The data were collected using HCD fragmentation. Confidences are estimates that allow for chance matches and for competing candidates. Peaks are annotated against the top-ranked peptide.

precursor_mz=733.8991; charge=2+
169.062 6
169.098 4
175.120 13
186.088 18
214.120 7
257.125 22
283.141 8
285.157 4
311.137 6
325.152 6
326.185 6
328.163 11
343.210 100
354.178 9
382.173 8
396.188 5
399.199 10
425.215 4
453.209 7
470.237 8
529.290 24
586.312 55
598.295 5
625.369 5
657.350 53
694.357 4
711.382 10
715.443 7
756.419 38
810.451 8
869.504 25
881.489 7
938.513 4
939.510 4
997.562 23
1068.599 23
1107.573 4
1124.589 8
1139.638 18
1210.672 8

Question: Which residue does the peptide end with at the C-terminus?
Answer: R, that is, arginine.

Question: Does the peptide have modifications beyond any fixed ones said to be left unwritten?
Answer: Nope.

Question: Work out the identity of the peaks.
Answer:
169.062: b2-NH3+
169.098: PA internal
175.120: y1+
186.088: b2+
214.120: AAA internal
257.125: b3+
285.157: AAAA internal
311.137: b4-NH3+
326.185: y3-NH3+
328.163: b4+
343.210: y3+
382.173: b5-NH3+
399.199: b5+
453.209: b6-NH3+
470.237: b6+
529.290: y4+
586.312: y5+
598.295: b7+
657.350: y6+
694.357: b8-NH3+
711.382: b8+
756.419: y7+
810.451: b9+
869.504: y8+
881.489: b10+
938.513: b11+
939.510: b11+ iso1
997.562: y9+
1068.599: y10+
1107.573: b12-NH3+
1124.589: b12+
1139.638: y11+
1210.672: y12+

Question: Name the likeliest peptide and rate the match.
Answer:
#1 GQAAAAQLVAGWPAR: 99%

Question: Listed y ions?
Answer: y1, y3, y4, y5, y6, y7, y8, y9, y10, y11 and y12.

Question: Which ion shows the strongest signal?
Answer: That peak, m/z 343.210, is y3+: the last 3 residues (PAR), charge 1+.

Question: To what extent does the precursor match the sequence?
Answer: +3.2 ppm, based on a calculated m/z of 733.8968.

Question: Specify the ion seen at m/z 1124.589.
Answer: m/z 1124.589 represents b12+, namely the first 12 residues (GQAAAAQLVAGW), charge 1+.